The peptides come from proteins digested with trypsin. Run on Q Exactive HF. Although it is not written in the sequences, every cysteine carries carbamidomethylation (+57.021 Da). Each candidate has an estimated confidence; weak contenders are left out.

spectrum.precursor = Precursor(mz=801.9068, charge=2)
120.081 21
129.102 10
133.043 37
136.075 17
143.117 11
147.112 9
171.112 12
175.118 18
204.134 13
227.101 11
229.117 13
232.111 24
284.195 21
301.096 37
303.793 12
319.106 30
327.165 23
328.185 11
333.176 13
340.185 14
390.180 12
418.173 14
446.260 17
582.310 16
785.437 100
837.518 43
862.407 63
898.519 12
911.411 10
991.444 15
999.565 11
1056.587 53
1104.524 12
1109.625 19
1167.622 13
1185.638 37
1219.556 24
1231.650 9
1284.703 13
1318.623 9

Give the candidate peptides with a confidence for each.
1. GTCVEGTIPELLEGK 99%

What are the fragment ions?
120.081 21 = unassigned
129.102 10 = y1-H2O
133.043 37 = Imm-C(cam)
136.075 17 = unassigned
143.117 11 = unassigned
147.112 9 = y1
171.112 12 = unassigned
175.118 18 = unassigned
204.134 13 = y2
227.101 11 = PE internal
229.117 13 = VE internal
232.111 24 = unassigned
284.195 21 = unassigned
301.096 37 = b3-H2O
303.793 12 = unassigned
319.106 30 = b3
327.165 23 = unassigned
328.185 11 = unassigned
333.176 13 = y3
340.185 14 = IPE internal
390.180 12 = a4
418.173 14 = b4
446.260 17 = y4
582.310 16 = PELLE internal
785.437 100 = y7
837.518 43 = unassigned
862.407 63 = unassigned
898.519 12 = y8
911.411 10 = unassigned
991.444 15 = unassigned
999.565 11 = y9
1056.587 53 = y10
1104.524 12 = unassigned
1109.625 19 = unassigned
1167.622 13 = y11-H2O
1185.638 37 = y11
1219.556 24 = unassigned
1231.650 9 = unassigned
1284.703 13 = y12
1318.623 9 = unassigned

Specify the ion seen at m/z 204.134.
The peak at m/z 204.134 comes from y2, that is, the last 2 residues (GK), charge 1+.

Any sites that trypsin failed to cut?
Zero missed sites.

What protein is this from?
Ubiquitin carboxyl-terminal hydrolase (LOC116292686, A0A6P8HTE0, Actinia tenebrosa), residues 140 to 154.